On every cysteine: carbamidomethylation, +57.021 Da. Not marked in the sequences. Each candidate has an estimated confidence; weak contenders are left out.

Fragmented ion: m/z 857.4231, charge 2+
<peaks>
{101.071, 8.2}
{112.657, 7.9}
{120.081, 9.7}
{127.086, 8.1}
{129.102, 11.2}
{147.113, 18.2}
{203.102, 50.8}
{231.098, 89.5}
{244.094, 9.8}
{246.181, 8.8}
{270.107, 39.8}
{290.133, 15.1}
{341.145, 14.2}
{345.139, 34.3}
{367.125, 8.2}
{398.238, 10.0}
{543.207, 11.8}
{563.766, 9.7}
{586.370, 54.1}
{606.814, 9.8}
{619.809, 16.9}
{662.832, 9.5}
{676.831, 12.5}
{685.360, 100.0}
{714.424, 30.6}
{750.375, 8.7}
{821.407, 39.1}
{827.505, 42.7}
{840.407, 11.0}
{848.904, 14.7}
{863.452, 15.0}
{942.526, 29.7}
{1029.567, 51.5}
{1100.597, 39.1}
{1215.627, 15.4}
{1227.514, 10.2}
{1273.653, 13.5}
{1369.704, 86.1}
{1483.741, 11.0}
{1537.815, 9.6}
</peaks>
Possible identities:
- TENPGDASDLQGRQLL 99%
Elemental formula: C70H116N22O28 | Calculated monoisotopic mass: 1712.8329 Da | Precursor mass error: -0.8 ppm | Explained intensity: 74% | Backbone bonds with an ion: 9 of 15 | Taxon: Homo sapiens | Observed mass: 1712.832 Da | Order taken from the database: T1-E2, P4-G5, G12-L16
Annotation: 101.071 Imm-Q, 203.102 a2, 231.098 b2, 244.094 int. EN, 270.107 int. PGD, 341.145 int. ENP, 345.139 b3, 586.370 y5, 676.831 y13-NH3²⁺, 685.360 y13²⁺, 714.424 y6, 827.505 y7, 848.904 precursor-NH3²⁺, 942.526 y8, 1029.567 y9, 1100.597 y10, 1215.627 y11, 1369.704 y13, 1483.741 y14

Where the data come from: The sample was prepared from Homo sapiens. Experimental condition: method: Q Exactive, LC-MS/MS. Fragmentation: HCD.